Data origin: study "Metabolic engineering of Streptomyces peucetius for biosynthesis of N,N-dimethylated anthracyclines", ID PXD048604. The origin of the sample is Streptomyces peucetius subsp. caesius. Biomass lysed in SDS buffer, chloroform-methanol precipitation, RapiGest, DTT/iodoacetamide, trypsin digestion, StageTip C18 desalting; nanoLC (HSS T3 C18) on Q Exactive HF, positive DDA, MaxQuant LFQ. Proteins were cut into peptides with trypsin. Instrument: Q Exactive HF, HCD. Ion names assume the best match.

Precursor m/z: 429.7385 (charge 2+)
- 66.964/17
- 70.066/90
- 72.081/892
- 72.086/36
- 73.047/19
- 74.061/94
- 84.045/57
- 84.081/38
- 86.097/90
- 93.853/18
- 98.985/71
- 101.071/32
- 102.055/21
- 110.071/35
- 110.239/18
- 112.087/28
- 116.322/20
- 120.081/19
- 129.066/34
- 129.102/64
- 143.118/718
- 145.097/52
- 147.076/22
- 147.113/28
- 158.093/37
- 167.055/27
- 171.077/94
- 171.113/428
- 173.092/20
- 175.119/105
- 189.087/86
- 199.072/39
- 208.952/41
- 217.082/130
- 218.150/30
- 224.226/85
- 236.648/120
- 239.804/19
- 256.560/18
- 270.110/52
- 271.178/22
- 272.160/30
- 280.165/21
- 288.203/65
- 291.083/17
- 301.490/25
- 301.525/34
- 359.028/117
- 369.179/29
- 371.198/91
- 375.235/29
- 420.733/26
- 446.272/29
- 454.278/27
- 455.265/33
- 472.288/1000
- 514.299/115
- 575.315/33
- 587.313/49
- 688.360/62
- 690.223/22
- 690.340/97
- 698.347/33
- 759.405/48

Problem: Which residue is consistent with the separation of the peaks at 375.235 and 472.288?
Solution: The spacing comes out at 97.053. That corresponds to proline (P), residue mass 97.053.

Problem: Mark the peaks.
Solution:
imm P: 70.066
imm V: 72.081
imm T: 74.061
imm L/I: 86.097
imm R-NH3: 112.087
a2: 143.118
int. AT-CO: 145.097
y1-NH3: 158.093
b2: 171.113
int. AT: 173.092
y1: 175.119
int. TD-CO: 189.087
int. TD-H2O: 199.072
int. TD: 217.082
y4^2+: 236.648
y2-NH3: 271.178
b3: 272.160
y2: 288.203
b4-H2O: 369.179
y7-H2O^2+: 371.198
y3: 375.235
precursor-H2O^2+: 420.733
y4-H2O: 454.278
y4-NH3: 455.265
y4: 472.288
y5: 587.313
y6: 688.360
y7: 759.405

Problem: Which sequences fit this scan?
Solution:
  VATDPSLR [0.99]

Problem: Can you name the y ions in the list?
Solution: y1, y2, y3, y4, y5, y6 and y7.

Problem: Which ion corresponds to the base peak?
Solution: The ion at m/z 472.288 is y4, corresponding to the last 4 residues (PSLR), charge 1+.

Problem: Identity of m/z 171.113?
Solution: Identity of m/z 171.113: b2 - the first 2 residues (VA), charge 1+.